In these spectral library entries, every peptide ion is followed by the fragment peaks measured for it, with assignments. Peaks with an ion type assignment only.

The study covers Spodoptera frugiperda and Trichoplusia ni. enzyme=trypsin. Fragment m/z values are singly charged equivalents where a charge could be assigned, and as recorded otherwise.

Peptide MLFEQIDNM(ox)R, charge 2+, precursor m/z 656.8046
120.081 23 imm(F)
175.120 15 y1
217.137 100 a2
245.133 47 b2
249.123 7 internal FE-CO
277.119 17 internal FE
372.201 5 y3-CH4SO
387.682 7 y6-H2O 2+
392.200 15 b3
405.178 14 internal FEQ
436.195 7 y3
521.243 4 b4
551.226 30 y4
600.310 17 y5-CH4SO
664.308 31 y5
728.365 29 y6-CH4SO
792.372 43 y6
921.410 36 y7
1004.484 87 y8-CH4SO
1051.451 5 y8-NH3
1068.477 58 y8
Probability: 99%

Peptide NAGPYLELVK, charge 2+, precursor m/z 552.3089
127.087 4 internal GP-CO
129.103 5 y1-H2O
130.086 5 y1-NH3
136.076 6 imm(Y)
147.113 11 y1
155.081 5 internal GP
158.093 50 a2
169.061 9 b2-NH3
186.087 47 b2
226.083 4 b3-NH3
233.129 5 internal PY-CO
243.109 6 b3
243.134 2 internal LE
246.181 7 y2
261.123 4 internal PY
318.145 5 internal GPY
356.219 3 internal LEL
359.266 9 y3
374.206 4 internal PYL
406.196 1 internal YLE
470.295 1 y4-H2O
488.308 16 y4
503.250 8 internal PYLE
519.283 1 internal YLEL
543.304 2 prec-H2O 2+
543.798 4 prec-NH3 2+
601.393 19 y5
616.334 10 internal PYLEL
715.405 6 internal PYLELV
764.459 24 y6
861.510 83 y7
918.530 100 y8
Probability: 99%

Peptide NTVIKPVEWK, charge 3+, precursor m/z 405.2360
129.103 68 y1-H2O
130.086 4 y1-NH3
147.112 12 y1
159.091 9 imm(W)
169.133 4 internal PV-CO
185.164 9 internal VI-CO
188.103 10 a2
197.128 7 internal PV
198.087 3 b2-H2O
213.161 2 internal VI
216.097 8 b2
242.186 4 internal IK
316.164 4 y2-NH3
329.681 12 y5 2+
333.191 46 y2
385.214 3 y6-NH3 2+
444.224 11 y3-H2O
462.235 13 y3
512.251 10 internal PVEW
561.304 8 y4
658.356 100 y5
786.447 29 y6
Probability: 99%

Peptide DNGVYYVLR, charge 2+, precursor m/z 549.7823
136.076 7 imm(Y)
175.120 5 y1
230.077 2 b2
269.089 3 b3-H2O
270.070 3 b3-NH3
287.099 5 b3
288.204 5 y2
369.143 6 b4-NH3
387.273 10 y3
713.400 100 y5
812.468 18 y6
869.488 33 y7
966.507 3 y8-NH3
Probability: 98%